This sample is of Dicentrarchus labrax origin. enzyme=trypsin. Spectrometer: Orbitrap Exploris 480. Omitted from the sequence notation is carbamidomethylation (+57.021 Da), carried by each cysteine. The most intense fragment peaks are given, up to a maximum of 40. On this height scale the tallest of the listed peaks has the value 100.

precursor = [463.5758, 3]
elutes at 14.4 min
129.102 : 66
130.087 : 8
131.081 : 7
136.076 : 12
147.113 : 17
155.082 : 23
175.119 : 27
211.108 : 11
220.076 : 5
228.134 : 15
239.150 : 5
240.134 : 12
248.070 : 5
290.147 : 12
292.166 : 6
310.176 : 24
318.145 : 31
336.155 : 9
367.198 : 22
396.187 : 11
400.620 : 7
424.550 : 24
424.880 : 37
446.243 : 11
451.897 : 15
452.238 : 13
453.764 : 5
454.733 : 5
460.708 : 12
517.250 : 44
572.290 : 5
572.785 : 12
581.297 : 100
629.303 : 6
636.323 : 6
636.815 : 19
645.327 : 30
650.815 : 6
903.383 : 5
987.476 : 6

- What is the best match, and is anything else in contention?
  VQKLESEREDR
Probability: 99%

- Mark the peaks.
  y9(2+) = 581.297 | y8(2+) = 517.250 | y10(2+) = 645.327 | y1 = 175.119 | y10-17(2+) = 636.815 | b2 = 228.134 | y2 = 290.147 | y7(2+) = 460.708 | y9-17(2+) = 572.785 | b2-17 = 211.108 | y6(2+) = 396.187 | y10-18(2+) = 636.323 | y9-18(2+) = 572.290 | y7-17 = 903.383

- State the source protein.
  C1q domain-containing protein (LOC127368400, A0A8P4KRU9), residues 51 to 61.